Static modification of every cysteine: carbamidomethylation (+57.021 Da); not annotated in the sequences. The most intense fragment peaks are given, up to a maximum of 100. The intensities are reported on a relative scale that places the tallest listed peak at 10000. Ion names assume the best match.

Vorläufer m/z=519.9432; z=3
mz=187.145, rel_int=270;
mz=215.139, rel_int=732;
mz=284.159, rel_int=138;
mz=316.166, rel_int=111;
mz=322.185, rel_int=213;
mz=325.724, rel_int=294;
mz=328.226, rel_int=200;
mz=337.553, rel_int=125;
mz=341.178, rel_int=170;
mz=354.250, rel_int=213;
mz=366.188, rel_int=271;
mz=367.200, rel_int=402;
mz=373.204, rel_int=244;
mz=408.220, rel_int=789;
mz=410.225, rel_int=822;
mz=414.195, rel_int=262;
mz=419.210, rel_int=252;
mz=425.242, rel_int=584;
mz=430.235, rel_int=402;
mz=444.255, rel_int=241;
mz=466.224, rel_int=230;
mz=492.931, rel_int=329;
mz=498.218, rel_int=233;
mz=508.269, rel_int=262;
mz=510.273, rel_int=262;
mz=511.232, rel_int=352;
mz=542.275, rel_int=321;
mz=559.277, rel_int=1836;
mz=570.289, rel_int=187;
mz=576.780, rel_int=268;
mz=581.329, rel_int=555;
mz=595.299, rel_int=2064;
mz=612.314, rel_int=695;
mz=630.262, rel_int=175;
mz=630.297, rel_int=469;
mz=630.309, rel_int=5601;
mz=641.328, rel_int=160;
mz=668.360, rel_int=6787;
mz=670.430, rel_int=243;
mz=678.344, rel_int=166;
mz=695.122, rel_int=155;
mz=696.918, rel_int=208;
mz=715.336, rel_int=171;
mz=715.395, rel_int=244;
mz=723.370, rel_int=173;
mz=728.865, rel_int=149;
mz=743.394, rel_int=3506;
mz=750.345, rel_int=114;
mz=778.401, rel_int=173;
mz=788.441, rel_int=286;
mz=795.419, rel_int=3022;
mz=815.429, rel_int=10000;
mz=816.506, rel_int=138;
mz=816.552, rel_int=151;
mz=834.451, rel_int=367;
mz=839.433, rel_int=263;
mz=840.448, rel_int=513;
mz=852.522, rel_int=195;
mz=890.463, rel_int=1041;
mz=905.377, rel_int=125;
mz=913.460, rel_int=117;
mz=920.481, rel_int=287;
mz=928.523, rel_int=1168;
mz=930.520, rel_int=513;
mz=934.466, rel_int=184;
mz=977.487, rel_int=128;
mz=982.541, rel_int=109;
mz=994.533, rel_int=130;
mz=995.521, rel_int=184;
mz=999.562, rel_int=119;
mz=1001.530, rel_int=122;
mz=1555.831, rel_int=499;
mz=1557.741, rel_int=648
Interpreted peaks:
367.200,y3+ +YGK
581.329,y4+ +K[hydroxyisobutyryl]
668.360,y5+ +S
815.429,y6+ +F
408.220,y6++
928.523,y7+ +I
999.562,y8+ +A
430.235,b4+
559.277,b5+ +E
630.309,b6+ +A
743.394,b7+ +I
890.463,b8+ +F
977.487,b9+ +S
982.541,y8-NH3+
715.395,a7+
Proposed sequence: KSDVEAIFSK[hydroxyisobutyryl]YGK (0.85); alternatively KSDVEAIFSKYGK[hydroxyisobutyryl] (0.05)
The site of the modification is ambiguous.
Mods: hydroxyisobutyrylation on K10
Explained intensity: 62%
Cleavages seen: 7 of 12
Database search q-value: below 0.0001
Source protein: Heterogeneous nuclear ribonucleoproteins C1/C2 (Hnrnpc, Q9Z204)
Species: Mus musculus

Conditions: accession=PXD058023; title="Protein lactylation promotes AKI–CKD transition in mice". The sample under study is from Mus musculus. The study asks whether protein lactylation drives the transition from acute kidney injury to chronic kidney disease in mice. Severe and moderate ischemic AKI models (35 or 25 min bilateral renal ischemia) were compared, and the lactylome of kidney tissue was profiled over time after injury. The sample: material: kidney. Proteolysis was carried out with trypsin. Instrument for these spectra: timsTOF Pro. The peak lists were processed by MaxQuant, which moves fragments of known charge to their 1+ m/z.